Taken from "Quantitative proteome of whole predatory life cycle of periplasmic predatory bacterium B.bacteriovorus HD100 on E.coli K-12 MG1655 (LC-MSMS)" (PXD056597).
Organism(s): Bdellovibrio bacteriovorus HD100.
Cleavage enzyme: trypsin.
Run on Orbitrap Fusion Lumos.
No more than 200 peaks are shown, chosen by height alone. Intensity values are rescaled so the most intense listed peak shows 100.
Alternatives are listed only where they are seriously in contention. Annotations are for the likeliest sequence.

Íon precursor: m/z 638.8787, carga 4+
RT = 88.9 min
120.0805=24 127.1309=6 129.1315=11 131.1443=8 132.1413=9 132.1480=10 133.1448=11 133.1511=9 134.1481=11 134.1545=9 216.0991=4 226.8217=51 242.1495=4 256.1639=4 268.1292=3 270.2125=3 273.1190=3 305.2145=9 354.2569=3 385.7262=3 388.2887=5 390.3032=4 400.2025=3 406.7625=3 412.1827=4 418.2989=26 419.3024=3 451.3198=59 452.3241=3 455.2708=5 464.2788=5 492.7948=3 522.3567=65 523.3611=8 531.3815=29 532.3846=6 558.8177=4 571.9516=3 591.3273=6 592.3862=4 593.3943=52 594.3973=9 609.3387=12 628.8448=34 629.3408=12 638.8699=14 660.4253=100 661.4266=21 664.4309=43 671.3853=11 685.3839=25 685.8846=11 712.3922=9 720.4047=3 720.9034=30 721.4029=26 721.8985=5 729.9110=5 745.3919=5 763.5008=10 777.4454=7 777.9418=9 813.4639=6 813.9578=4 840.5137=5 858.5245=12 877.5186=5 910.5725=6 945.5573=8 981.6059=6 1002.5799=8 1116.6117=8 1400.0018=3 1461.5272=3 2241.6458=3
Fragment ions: 451.3198 y1 +K(tmtpro), 522.3567 y2 +A, 593.3943 y3 +A, 664.4309 y4 +A, 763.5008 y5 +V, 910.5725 y6 +F, 981.6059 y7 +A, 418.2989 b1 +(tmtpro)-I, 531.3815 b2 +I, 660.4253 b3 +E, 858.5245 b5 +PT, 945.5573 b6 +S, 1002.5799 b7 +G, 1116.6117 b8 +N, 840.5137 b5-H2O, 390.3032 a1, 216.0991 internal-NT, 242.1495 internal-GIA, 256.1639 internal-ALA, 273.1190 internal-GNT, 120.0805 immonium F, 305.2145 cleaved tag, 127.1309 tag reporter, 129.1315 tag reporter, 131.1443 tag reporter, 132.1413 tag reporter, 132.1480 tag reporter, 133.1448 tag reporter, 133.1511 tag reporter, 134.1481 tag reporter, 134.1545 tag reporter, 419.3024 b1 iso1, 452.3241 y1 iso1, 523.3611 y2 iso1, 532.3846 b2 iso1, 594.3973 y3 iso1, 661.4266 b3 iso1
Sequence: (tmtpro)-IIEPTSGNTGIALAFVAAAK(tmtpro)
Conf.: likely
Other possibilities: (tmtpro)-ILEPTSGNTGIALAFVAAAK(tmtpro) [long shot]
These differ only by I and L, which have the same mass.
Observed mass: 2551.486 Da